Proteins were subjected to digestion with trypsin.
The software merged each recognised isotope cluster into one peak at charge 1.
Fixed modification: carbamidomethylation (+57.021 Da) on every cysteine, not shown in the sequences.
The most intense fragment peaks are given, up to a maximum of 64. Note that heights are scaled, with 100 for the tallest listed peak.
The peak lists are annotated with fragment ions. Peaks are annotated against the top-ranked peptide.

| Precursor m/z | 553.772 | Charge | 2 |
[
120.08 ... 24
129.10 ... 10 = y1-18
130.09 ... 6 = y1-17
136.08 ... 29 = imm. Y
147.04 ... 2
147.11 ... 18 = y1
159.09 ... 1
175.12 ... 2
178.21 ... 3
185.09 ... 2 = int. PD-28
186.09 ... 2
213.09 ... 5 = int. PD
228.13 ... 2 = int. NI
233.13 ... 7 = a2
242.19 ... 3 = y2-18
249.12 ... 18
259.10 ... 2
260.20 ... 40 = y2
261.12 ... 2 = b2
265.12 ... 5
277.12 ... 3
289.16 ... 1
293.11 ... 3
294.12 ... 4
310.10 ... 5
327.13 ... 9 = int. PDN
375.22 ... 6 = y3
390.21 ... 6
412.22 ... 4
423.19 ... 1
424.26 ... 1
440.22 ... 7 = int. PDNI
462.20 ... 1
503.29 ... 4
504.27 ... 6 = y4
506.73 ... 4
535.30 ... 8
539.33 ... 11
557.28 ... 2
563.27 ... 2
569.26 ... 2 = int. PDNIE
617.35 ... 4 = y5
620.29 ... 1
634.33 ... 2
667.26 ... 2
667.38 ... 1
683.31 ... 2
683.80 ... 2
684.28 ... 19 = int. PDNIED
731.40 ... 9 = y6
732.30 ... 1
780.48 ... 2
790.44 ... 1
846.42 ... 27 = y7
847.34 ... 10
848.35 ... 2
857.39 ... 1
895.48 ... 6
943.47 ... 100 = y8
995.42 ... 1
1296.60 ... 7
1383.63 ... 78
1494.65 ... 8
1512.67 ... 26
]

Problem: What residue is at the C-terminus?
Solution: Lysine, K.

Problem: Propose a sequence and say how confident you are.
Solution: YPDNIEDLK
P(correct): 0.99

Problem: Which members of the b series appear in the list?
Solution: b2.

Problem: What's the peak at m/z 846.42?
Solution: The signal at m/z 846.42 corresponds to y7, namely the last 7 residues (DNIEDLK), charge 1+.

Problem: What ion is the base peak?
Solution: At m/z 943.47: y8, corresponding to the last 8 residues (PDNIEDLK), charge 1+.